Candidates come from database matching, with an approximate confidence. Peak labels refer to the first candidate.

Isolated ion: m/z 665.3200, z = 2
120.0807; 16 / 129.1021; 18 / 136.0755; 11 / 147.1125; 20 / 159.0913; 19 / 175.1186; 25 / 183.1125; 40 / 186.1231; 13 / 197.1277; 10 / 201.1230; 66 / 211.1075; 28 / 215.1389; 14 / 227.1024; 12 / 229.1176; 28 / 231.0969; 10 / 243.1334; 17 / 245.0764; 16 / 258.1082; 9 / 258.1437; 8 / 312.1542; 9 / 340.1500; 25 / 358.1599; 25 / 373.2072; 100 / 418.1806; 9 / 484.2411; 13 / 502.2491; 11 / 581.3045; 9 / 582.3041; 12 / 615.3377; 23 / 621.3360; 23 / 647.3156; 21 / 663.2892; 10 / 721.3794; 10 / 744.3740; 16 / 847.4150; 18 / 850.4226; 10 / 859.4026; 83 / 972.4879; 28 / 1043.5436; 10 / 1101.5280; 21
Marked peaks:
147.1125 → y1
373.2072 → y3
502.2491 → y4
615.3377 → y5
744.3740 → y6
859.4026 → y7
972.4879 → y8
1101.5280 → y9
229.1176 → b2
358.1599 → b3
129.1021 → y1-H2O
258.1437 → y2-H2O
484.2411 → y4-H2O
211.1075 → b2-H2O
340.1500 → b3-H2O
201.1230 → a2
215.1389 → int(EL-CO)
227.1024 → int(EP)
243.1334 → int(EL)
245.0764 → int(N[+0.9840]E)
Interpretation: EVELN[+0.9840]ELEPEK
Confidence: high, 99%
Elemental formula: C57H92N12O24 | Calculated monoisotopic mass: 1328.6347 Da | Backbone bonds with an ion: 8 of 10 | From protein: Amino acid transporter heavy chain SLC3A2 (SLC3A2, P08195) | Position in protein: 112-122 | Species: Homo sapiens

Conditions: The specimen is from Homo sapiens. Sample conditions: run type: fraction series; strain: HEK293; material: cells; dose: 250 µg peptide; fraction: 01. Protein digestion was performed with trypsin. Precursor fragmentation: HCD.